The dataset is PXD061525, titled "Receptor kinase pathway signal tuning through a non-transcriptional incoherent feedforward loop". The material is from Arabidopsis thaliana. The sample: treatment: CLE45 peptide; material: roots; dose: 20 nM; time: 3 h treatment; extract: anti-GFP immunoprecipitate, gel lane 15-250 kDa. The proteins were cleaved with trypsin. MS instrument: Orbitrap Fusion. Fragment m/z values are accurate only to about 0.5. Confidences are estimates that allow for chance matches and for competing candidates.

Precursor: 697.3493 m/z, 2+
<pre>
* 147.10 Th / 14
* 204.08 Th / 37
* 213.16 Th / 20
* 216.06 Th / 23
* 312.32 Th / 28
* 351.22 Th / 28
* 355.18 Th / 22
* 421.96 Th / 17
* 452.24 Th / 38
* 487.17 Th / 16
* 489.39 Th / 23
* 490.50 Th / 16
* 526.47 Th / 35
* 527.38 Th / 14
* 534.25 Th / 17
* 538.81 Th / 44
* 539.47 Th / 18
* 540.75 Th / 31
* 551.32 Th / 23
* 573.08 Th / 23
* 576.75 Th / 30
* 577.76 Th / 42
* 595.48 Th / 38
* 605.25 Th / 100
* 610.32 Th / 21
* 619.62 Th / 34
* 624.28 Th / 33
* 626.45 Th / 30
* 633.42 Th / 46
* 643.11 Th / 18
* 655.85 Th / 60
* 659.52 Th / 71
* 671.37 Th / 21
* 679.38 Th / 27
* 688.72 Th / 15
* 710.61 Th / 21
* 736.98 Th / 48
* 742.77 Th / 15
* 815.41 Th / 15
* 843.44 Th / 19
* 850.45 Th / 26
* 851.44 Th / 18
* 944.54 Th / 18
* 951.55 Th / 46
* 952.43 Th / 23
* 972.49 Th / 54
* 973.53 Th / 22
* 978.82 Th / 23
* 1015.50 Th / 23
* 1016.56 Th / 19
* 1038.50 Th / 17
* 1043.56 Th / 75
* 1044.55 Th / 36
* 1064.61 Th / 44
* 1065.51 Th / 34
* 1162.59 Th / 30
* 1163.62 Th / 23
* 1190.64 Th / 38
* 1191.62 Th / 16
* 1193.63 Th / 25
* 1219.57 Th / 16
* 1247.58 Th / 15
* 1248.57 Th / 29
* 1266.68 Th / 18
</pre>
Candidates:
1. RGDVVVC[+57.0215]GEAFGK: almost certain
Modified residues: carbamidomethylation on C7
Elemental formula: C59H96N18O19S
Monoisotopic mass: 1392.6820 Da
Error: +1.5 ppm
Backbone bonds with an ion: 8 of 12
Measured neutral mass: 1392.684 Da
Residues the ladder does not order: G2-V5, C7-G8
Interpreted peaks:
<pre>
* 147.10 Th / 14 (y1)
* 204.08 Th / 37 (y2)
* 213.16 Th / 20 (?)
* 216.06 Th / 23 (?)
* 312.32 Th / 28 (?)
* 351.22 Th / 28 (y3)
* 355.18 Th / 22 (?)
* 421.96 Th / 17 (?)
* 452.24 Th / 38 (?)
* 487.17 Th / 16 (?)
* 489.39 Th / 23 (?)
* 490.50 Th / 16 (?)
* 526.47 Th / 35 (?)
* 527.38 Th / 14 (b5)
* 534.25 Th / 17 (y5-NH3)
* 538.81 Th / 44 (?)
* 539.47 Th / 18 (?)
* 540.75 Th / 31 (?)
* 551.32 Th / 23 (y5)
* 573.08 Th / 23 (?)
* 576.75 Th / 30 (?)
* 577.76 Th / 42 (?)
* 595.48 Th / 38 (?)
* 605.25 Th / 100 (?)
* 610.32 Th / 21 (?)
* 619.62 Th / 34 (y12²⁺)
* 624.28 Th / 33 (?)
* 626.45 Th / 30 (b6)
* 633.42 Th / 46 (?)
* 643.11 Th / 18 (?)
* 655.85 Th / 60 (?)
* 659.52 Th / 71 (?)
* 671.37 Th / 21 (?)
* 679.38 Th / 27 (?)
* 688.72 Th / 15 (precursor-H2O²⁺)
* 710.61 Th / 21 (?)
* 736.98 Th / 48 (?)
* 742.77 Th / 15 (?)
* 815.41 Th / 15 (a8)
* 843.44 Th / 19 (b8)
* 850.45 Th / 26 (y8-NH3)
* 851.44 Th / 18 (y8-NH3+i)
* 944.54 Th / 18 (a9)
* 951.55 Th / 46 (?)
* 952.43 Th / 23 (?)
* 972.49 Th / 54 (b9)
* 973.53 Th / 22 (b9+i)
* 978.82 Th / 23 (?)
* 1015.50 Th / 23 (a10)
* 1016.56 Th / 19 (?)
* 1038.50 Th / 17 (?)
* 1043.56 Th / 75 (b10)
* 1044.55 Th / 36 (b10+i)
* 1064.61 Th / 44 (?)
* 1065.51 Th / 34 (?)
* 1162.59 Th / 30 (y11-H2O or a11)
* 1163.62 Th / 23 (?)
* 1190.64 Th / 38 (b11)
* 1191.62 Th / 16 (b11+i)
* 1193.63 Th / 25 (?)
* 1219.57 Th / 16 (y12-H2O)
* 1247.58 Th / 15 (b12)
* 1248.57 Th / 29 (?)
* 1266.68 Th / 18 (?)
</pre>